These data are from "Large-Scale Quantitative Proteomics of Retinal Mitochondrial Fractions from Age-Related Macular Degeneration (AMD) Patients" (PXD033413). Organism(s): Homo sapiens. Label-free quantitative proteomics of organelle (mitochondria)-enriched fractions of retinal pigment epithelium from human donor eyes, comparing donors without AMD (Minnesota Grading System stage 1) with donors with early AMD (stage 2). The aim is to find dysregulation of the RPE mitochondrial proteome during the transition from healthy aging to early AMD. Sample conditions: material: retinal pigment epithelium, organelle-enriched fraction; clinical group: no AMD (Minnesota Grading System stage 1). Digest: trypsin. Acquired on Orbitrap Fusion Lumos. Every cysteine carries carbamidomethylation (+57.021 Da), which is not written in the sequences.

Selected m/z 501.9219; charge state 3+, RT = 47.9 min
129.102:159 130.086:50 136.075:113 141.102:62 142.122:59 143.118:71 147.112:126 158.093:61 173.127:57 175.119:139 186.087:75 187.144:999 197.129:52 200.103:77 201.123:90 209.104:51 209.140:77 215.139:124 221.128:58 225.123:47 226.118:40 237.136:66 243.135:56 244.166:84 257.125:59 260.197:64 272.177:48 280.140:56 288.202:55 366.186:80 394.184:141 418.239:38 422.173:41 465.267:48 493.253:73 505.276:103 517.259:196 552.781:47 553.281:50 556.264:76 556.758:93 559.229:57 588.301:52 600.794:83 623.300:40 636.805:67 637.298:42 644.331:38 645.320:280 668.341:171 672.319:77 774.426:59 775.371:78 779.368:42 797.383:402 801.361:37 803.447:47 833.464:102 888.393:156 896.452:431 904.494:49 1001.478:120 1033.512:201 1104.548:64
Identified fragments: 175.119 y1 | 418.239 y4 | 505.276 y5 | 668.341 y6 | 797.383 y7 | 896.452 y8 | 1033.512 y9 | 517.259 y9(2+) | 1104.548 y10 | 552.781 y10(2+) | 588.301 y11(2+) | 645.320 y12(2+) | 215.139 b2 | 158.093 y1-NH3 | 779.368 y7-H2O | 636.805 y12-NH3(2+) | 197.129 b2-H2O | 187.144 a2 | 186.087 int. NA | 209.104 int. AH | 209.140 int. HV-CO | 237.136 int. HV | 257.125 int. NAA | 280.140 int. AAH | 394.184 int. NAAH | 136.075 Imm-Y | 553.281 y10(2+) 13C
Proposed peptide: TINAAHVEYSTAAR [99%]
Modified residues: none
Elemental formula: C64H102N20O22
Precursor error: -2.6 ppm
Matched intensity: 62%
Source protein: Elongation factor Tu, mitochondrial (TUFM, P49411)
Location: 110-123
Precursor neutral mass: 1502.744 Da
Termini: one end was not made by the enzyme